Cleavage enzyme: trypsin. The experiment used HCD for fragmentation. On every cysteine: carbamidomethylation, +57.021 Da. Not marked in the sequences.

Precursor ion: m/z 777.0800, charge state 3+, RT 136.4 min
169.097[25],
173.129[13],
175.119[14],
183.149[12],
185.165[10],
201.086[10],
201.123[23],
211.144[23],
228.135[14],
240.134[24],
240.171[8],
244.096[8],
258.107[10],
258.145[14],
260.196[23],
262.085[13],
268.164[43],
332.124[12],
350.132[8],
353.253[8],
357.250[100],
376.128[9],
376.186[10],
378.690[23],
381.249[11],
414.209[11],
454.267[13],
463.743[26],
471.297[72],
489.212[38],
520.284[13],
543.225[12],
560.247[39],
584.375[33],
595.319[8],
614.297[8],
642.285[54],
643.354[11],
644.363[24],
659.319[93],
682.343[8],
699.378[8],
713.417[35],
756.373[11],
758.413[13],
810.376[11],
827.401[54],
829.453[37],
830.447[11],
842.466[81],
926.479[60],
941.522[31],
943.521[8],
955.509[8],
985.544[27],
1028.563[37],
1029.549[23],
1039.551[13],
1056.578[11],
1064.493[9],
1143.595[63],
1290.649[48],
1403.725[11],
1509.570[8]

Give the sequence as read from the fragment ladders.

Given a precursor m/z of 777.0800 and a charge of 3+, the neutral mass equals 2328.218 Da.

y ladder, starting at 19.018 for water plus a proton, read from the C-terminus:
y2 260.196: +241.178 = perhaps K + L/I (order unknown)
y3 357.250: +97.054 = P
y4 471.297: +114.047 = N
y5 584.375: +113.078 = L/I
y6 713.417: +129.042 = E
y7 842.466: +129.049 = E
y8 941.522: +99.056 = V
y9 1028.563: +87.041 = S
y10 1143.595: +115.032 = D
y11 1290.649: +147.054 = F
y12 1403.725: +113.076 = L/I
Whole peptide (MH+) minus the last y ion: 925.50 = residues left unassigned

Here is the b series, read from the N-terminus and starting from a proton (1.007):
b2 262.085: +261.078 = perhaps C(+57.02) + T, or M(+15.99) + N (order unknown)
b3 376.128: +114.043 = N
b4 489.212: +113.084 = L/I
b5 560.247: +71.035 = A
b6 659.319: +99.072 = V
b7 756.373: +97.054 = P
b8 827.401: +71.028 = A
b9 926.479: +99.078 = V
b10 1039.551: +113.072 = L/I

Partial sequence: [261.078]NLAVPAVLFDSVEELNP[241.178]. I and L are not distinguished.

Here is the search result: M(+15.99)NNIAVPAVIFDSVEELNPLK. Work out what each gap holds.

M(+15.99)N weighs 261.078, for the gap of 261.078.
LK weighs 241.179, for the gap of 241.178.
Whole peptide: calculated 2328.204 Da, measured 2328.218.

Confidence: high
Peak labels:
169.097,internal PA
183.149,internal PL-CO
211.144,internal PL
228.135,internal NI
260.196,y2+
262.085,b2+
268.164,internal AVP
332.124,internal FDS-H2O
350.132,internal FDS
357.250,y3+
376.128,b3+
376.186,internal IFD
381.249,internal IAVP
454.267,y4-NH3+
471.297,y4+
489.212,b4+
543.225,b5-NH3+
560.247,b5+
584.375,y5+
595.319,b6-CH4SO+
642.285,b6-NH3+
659.319,b6+
713.417,y6+
756.373,b7+
810.376,b8-NH3+
827.401,b8+
842.466,y7+
926.479,b9+
941.522,y8+
1028.563,y9+
1039.551,b10+
1143.595,y10+
1290.649,y11+
1403.725,y12+